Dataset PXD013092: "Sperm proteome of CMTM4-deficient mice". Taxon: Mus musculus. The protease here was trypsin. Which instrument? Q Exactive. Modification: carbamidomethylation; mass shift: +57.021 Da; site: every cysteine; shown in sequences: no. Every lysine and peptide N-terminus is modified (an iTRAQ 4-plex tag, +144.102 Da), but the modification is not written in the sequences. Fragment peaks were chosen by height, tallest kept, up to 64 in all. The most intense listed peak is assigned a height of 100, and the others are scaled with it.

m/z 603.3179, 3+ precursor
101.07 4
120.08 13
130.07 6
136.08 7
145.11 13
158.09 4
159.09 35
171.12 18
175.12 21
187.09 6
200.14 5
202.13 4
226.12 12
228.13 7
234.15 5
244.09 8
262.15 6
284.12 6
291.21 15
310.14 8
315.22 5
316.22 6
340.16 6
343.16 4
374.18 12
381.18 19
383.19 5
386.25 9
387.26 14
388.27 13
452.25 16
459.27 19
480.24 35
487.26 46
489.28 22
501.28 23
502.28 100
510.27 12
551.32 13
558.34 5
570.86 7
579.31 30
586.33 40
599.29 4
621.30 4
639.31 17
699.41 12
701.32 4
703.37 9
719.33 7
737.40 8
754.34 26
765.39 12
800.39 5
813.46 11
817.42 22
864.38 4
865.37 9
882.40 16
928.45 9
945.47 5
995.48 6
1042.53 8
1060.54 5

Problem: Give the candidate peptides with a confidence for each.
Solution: DNLVLNLQDESFTR
Assignment confidence: confident

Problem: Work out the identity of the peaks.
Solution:
  487.26 b(3)+
  586.33 b(4)+
  754.34 y(6)+
  175.12 y(1)+
  459.27 a(3)+
  639.31 y(5)+
  882.40 y(7)+
  120.08 immonium F
  145.11 cleaved tag
  510.27 y(4)+
  699.41 b(5)+
  374.18 b(2)+
  813.46 b(6)+
  865.37 y(7)-NH3+
  995.48 y(8)+
  558.34 a(4)+
  864.38 y(7)-H2O+
  158.09 y(1)-NH3+
  621.30 y(5)-H2O+
  101.07 immonium Q

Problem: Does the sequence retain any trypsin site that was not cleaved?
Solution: No site was missed.

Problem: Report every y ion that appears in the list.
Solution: y1, y4, y5, y6, y7 and y8.